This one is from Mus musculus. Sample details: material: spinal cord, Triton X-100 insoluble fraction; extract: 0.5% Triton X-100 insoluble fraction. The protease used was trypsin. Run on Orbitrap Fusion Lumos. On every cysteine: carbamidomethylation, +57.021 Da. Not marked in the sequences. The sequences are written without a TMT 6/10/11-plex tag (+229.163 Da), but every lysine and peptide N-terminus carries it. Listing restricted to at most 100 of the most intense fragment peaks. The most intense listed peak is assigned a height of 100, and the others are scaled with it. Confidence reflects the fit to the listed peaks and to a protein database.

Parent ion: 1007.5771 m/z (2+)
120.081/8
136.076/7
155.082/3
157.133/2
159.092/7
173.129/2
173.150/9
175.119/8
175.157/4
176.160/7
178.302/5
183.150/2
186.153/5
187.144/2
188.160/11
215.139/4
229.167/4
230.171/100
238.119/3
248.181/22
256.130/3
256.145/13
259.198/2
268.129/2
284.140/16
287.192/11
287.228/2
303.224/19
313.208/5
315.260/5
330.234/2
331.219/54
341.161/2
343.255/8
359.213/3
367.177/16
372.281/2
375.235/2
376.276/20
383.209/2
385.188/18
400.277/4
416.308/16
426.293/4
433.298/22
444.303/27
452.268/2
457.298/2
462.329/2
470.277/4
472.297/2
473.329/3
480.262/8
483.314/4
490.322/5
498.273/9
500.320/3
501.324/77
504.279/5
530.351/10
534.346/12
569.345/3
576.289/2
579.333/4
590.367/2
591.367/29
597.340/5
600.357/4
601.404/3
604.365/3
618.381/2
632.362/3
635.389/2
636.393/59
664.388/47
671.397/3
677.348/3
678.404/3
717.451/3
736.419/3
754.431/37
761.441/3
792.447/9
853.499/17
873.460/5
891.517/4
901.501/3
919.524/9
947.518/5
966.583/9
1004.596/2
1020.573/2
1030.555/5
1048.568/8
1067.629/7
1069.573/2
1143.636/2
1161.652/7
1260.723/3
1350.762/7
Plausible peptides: {"TIGYPWTLVYGTGK": 0.99}
PTMs: only the fixed ones; Mass error: +2.8 ppm; Matched intensity: 74%; Cleavages seen: 13 of 13; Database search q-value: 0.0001; Protein's organism: Mus musculus; Precursor neutral mass: 2013.140 Da
Labelled peaks: 136.076 = imm(Y) | 159.092 = imm(W) | 187.144 = int. TL-CO | 215.139 = int. TL | 230.171 = intact tag | 256.145 = int. PW-CO | 284.140 = int. PW | 303.224 = a_1+ | 331.219 = b_1+ | 367.177 = int. PWT-H2O | 376.276 = y_1+ | 385.188 = int. PWT | 416.308 = a_2+ | 426.293 = b_2-H2O+ | 433.298 = y_2+ | 444.303 = b_2+ | 473.329 = a_3+ | 483.314 = b_3-H2O+ | 498.273 = int. PWTL | 501.324 = b_3+ | 534.346 = y_3+ | 591.367 = y_4+ | 597.340 = int. PWTLV | 636.393 = a_4+ | 664.388 = b_4+ | 736.419 = y_5-H2O+ | 754.431 = y_5+ | 761.441 = b_5+ | 853.499 = y_6+ | 919.524 = a_6+ | 947.518 = b_6+ | 966.583 = y_7+ | 1020.573 = a_7+ | 1030.555 = b_7-H2O+ | 1048.568 = b_7+ | 1067.629 = y_8+ | 1143.636 = b_8-H2O+ | 1161.652 = b_8+ | 1260.723 = b_9+ | 1350.762 = y_10+